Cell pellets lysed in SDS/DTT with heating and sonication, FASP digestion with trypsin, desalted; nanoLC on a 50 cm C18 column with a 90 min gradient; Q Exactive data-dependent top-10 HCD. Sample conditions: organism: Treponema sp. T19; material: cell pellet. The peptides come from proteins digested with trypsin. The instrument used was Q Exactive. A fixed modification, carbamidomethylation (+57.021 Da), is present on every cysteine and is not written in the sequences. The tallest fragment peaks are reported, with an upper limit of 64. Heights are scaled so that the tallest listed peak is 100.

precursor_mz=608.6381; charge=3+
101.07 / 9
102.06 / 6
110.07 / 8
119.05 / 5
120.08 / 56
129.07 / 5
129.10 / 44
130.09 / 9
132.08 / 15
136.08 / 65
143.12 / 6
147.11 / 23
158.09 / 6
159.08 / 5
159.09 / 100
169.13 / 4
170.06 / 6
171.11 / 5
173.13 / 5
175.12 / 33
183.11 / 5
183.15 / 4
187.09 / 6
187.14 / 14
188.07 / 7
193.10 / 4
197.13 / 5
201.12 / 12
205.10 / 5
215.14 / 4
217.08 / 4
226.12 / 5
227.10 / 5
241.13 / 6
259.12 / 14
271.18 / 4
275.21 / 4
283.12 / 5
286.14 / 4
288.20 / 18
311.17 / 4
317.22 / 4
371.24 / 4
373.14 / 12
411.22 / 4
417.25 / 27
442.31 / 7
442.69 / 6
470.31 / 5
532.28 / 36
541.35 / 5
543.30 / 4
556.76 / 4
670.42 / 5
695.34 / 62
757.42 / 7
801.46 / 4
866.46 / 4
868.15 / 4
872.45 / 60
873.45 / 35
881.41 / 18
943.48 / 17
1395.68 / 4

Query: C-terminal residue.
Arginine (R)

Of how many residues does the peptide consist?
It contains 15 residues.

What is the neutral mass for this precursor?
Mass (neutral) 1822.892 Da, computed as (m/z − 1.00728) × 3.

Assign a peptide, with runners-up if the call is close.
1. TRLVATDDAWYDELR: 0.99

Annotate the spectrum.
mz,ion
102.06,E immonium
136.08,Y immonium
143.12,internal-VA-CO
158.09,y_1-NH3
159.09,W immonium
171.11,internal-VA
175.12,y_1
217.08,internal-TD
241.13,b_2-NH3
271.18,b_5++
288.20,y_2
371.24,b_3
417.25,y_3
442.31,a_4
470.31,b_4
532.28,y_4
541.35,b_5
695.34,y_5
757.42,b_7
872.45,b_8
881.41,y_6
943.48,b_9

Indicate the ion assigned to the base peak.
At m/z 159.09: W immonium, corresponding to the immonium ion of tryptophan.

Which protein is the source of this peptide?
Phosphate/phosphite/phosphonate ABC transporter, periplasmic binding protein (HMPREF9195_00024, A0AA87TFY4, Treponema medium), residues 333 to 347.

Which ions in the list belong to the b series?
b3, b4, b5, b7, b8 and b9.

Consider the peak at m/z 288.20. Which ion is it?
At m/z 288.20 the ion is y_2, which denotes the last 2 residues (LR), charge 1+.